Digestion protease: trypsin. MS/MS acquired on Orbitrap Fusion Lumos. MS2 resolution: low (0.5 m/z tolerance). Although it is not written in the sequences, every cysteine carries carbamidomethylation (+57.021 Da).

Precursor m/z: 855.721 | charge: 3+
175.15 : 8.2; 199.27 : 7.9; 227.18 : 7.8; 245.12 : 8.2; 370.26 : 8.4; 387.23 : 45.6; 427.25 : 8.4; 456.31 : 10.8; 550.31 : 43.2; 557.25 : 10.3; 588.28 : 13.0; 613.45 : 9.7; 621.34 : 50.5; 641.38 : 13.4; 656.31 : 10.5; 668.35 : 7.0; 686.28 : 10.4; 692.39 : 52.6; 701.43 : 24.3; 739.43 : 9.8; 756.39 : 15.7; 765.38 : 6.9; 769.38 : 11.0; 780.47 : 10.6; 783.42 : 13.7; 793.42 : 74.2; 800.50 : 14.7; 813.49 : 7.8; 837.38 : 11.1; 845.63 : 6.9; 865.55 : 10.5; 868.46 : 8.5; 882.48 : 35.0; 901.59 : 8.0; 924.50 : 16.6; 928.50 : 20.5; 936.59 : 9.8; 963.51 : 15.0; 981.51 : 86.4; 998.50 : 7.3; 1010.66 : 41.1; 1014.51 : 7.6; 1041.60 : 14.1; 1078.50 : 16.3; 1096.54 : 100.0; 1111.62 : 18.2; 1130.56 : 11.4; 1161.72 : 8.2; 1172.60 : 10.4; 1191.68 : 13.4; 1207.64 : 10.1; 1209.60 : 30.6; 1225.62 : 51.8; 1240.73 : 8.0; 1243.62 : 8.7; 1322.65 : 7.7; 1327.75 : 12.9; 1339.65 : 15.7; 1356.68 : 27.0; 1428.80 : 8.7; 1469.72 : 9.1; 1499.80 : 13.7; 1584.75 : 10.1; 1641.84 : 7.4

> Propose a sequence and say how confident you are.
1) LINDPDDVVDEMLDGMTAAYPDR - secure

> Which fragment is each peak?
175.15 [y1] | 199.27 [a2] | 227.18 [b2] | 370.26 [y3-NH3] | 387.23 [y3] | 456.31 [b4] | 550.31 [y4] | 613.45 [b11++] | 621.34 [y5] | 668.35 [b6] | 692.39 [y6] | 765.38 [b7-H2O] | 783.42 [b7] | 793.42 [y7] | 882.48 [b8] | 924.50 [y8] | 928.50 [b17-H2O++] | 963.51 [b9-H2O or y9-H2O] | 981.51 [y9 or b9] | 1078.50 [y10-H2O or b10-H2O] | 1096.54 [y10 or b10] | 1207.64 [b11-H2O] | 1209.60 [y11] | 1225.62 [b11] | 1322.65 [y12-H2O] | 1339.65 [b12-NH3] | 1356.68 [b12] | 1469.72 [y13 or b13] | 1584.75 [y14 or b14] | 1641.84 [b15]

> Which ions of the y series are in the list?
y1, y3, y4, y5, y6, y7, y8 and y11.

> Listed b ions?
b2, b4, b6, b7, b8, b11, b12 and b15.